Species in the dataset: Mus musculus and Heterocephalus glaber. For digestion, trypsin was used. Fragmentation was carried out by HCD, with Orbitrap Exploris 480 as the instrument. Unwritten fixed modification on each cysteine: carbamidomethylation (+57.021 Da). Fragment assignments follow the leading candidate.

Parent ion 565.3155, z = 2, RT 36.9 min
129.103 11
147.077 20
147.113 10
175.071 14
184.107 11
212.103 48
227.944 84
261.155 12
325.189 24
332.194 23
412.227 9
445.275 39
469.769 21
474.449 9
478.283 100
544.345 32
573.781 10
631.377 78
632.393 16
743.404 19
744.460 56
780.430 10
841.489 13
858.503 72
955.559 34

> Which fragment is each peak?
y1-H2O = 129.103 | a2 = 147.077 | y1 = 147.113 | b2 = 175.071 | internal PN-CO = 184.107 | internal PN = 212.103 | y3 = 261.155 | internal PNL = 325.189 | y4 = 332.194 | y5 = 445.275 | y10-NH3++ = 469.769 | y10++ = 478.283 | y6 = 544.345 | y7 = 631.377 | y8 = 744.460 | b8-H2O = 780.430 | y9 = 858.503 | y10 = 955.559

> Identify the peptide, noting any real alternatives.
#1 SSPNLSVLAGGK	99%